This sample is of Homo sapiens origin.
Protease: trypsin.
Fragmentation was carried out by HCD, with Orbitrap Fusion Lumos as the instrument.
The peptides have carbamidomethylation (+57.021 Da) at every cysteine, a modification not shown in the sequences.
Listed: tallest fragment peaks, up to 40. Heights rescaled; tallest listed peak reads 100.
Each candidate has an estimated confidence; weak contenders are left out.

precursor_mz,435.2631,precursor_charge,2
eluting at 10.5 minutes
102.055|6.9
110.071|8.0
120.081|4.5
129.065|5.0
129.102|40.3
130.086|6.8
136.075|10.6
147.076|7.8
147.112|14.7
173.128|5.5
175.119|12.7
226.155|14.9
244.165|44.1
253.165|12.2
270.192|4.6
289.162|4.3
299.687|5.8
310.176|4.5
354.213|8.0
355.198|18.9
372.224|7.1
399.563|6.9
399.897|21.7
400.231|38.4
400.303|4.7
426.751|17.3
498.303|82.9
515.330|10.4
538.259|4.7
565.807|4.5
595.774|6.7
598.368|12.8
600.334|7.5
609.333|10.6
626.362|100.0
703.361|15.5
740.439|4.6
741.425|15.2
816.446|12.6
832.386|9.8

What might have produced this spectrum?
1. LRLDQPK 99%

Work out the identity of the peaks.
626.362 → b5+
498.303 → b4+
244.165 → y2+
129.102 → y1-H2O+
355.198 → y3-NH3+
426.751 → precursor-NH3++
226.155 → y2-H2O+
147.112 → y1+
598.368 → a5+
253.165 → b2-NH3+
609.333 → b5-NH3+
354.213 → y3-H2O+
600.334 → y5+
372.224 → y3+
130.086 → y1-NH3+
270.192 → b2+

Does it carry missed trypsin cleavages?
1, on the C-terminal side of R2.

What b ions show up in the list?
b2, b4 and b5.